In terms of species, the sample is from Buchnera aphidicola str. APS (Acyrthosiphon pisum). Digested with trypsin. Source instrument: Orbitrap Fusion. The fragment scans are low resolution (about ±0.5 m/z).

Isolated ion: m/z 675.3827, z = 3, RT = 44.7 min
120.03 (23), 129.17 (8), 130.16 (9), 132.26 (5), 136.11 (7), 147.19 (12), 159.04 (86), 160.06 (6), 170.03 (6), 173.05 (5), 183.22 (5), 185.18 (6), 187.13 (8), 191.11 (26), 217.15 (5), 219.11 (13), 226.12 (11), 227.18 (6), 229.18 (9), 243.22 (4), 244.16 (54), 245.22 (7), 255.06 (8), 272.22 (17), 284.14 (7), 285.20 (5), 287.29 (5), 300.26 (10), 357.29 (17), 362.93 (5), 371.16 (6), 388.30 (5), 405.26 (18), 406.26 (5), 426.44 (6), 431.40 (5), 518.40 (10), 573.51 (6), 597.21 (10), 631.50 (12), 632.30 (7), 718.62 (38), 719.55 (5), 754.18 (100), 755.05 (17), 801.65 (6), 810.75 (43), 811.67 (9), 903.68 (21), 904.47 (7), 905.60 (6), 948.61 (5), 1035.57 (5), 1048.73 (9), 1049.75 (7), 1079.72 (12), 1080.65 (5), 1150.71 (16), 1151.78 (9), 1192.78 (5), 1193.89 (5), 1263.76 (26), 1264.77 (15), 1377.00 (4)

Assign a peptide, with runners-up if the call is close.
AFWLASSGRPGPIVIDLPK
Estimated confidence: very strong
Close rivals: none

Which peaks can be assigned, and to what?
120.03 [imm. F], 129.17 [y1-H2O], 130.16 [y1-NH3], 147.19 [y1], 159.04 [imm. W], 191.11 [a2], 219.11 [b2], 226.12 [y2-H2O], 244.16 [y2], 357.29 [y3], 405.26 [b3], 406.26 [b3 M+1], 518.40 [b4], 631.50 [y12^2], 718.62 [y14^2], 754.18 [y15^2], 801.65 [y16-H2O^2], 810.75 [y16^2], 903.68 [y17^2], 1048.73 [y10], 1049.75 [y10 M+1]

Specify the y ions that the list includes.
y1, y2, y3, y10, y12, y14, y15, y16 and y17.

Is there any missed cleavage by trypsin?
No missed sites.